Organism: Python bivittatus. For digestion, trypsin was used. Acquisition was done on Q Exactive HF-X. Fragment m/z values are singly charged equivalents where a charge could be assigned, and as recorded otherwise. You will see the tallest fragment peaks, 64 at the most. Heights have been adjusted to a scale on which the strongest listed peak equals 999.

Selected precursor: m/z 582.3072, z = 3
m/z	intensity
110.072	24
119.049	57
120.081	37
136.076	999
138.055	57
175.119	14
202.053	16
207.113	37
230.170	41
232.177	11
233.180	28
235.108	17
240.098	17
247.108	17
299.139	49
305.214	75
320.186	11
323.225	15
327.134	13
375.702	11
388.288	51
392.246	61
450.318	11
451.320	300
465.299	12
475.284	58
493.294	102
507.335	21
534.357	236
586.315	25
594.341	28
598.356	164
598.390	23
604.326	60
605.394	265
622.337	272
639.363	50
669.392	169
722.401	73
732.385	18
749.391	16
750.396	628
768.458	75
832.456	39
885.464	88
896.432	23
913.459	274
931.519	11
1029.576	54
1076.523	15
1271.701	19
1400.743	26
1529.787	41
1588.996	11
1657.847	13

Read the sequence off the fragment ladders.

Precursor: m/z 582.3072; charge: 3+; neutral mass: 1743.900 Da.

From a start of water plus a proton (19.018), the y ions read from the C-terminal end:
y1 451.320: +432.302 = K(+304.21)
y2 598.356: +147.036 = M(+15.99)
y3 669.392: +71.036 = A
y4 832.456: +163.064 = Y
Last y -> MH+ (whole peptide): 912.45 = a gap, not read here

b ladder from the N-terminus, baseline proton = 1.007:
b1 392.246: +391.239 = S with the terminal +304.21
b2 493.294: +101.048 = T
b3 622.337: +129.043 = E
b4 750.396: +128.059 = Q
b5 913.459: +163.063 = Y
b6 1076.523: +163.064 = Y
MH+ - H2O - last b ion: 650.37 = a gap, not read here

We match the spectrum to (tmtpro)-STEQYYAM(ox)K(tmtpro), calculated mass 1743.900 Da.

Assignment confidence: near certain, 99%
Peak identities: imm. Y (136.08), b4 (750.40), y1 (451.32), b5 (913.46), b3 (622.34), y3-CH4SO (605.39), y2-CH4SO (534.36), y3 (669.39), y2 (598.36), b2 (493.29), a5 (885.46), tag ion (305.21), y4-CH4SO (768.46), a4 (722.40), b1 (392.25), b3-H2O (604.33), b2-H2O (475.28), internal YY-CO (299.14), y4 (832.46), internal YA-CO (207.11), a3 (594.34), b5-NH3 (896.43), b4-H2O (732.39), internal YA (235.11), b6 (1076.52), internal YY (327.13), a2 (465.30), y5-CH4SO (931.52)